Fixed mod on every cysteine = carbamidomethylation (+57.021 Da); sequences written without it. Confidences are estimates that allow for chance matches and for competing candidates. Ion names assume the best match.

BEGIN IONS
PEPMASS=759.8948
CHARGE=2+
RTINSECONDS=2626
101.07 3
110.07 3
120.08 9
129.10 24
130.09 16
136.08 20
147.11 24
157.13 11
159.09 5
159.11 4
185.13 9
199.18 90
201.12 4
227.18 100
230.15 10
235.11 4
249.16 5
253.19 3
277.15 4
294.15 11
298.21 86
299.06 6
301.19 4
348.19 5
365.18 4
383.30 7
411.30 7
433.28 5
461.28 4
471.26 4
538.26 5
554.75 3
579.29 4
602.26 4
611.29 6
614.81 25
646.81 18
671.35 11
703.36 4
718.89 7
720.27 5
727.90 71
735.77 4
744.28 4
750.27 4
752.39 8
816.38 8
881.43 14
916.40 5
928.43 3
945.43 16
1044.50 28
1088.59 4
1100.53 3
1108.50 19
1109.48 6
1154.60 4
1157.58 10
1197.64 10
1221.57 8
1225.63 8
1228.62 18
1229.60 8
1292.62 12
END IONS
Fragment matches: none made
Possible identities: none found
Precursor neutral mass: 1517.775 Da

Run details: Sample: Salmo salar. The sample: material: blood serum. Cleaved with trypsin. These are HCD spectra acquired on Q Exactive.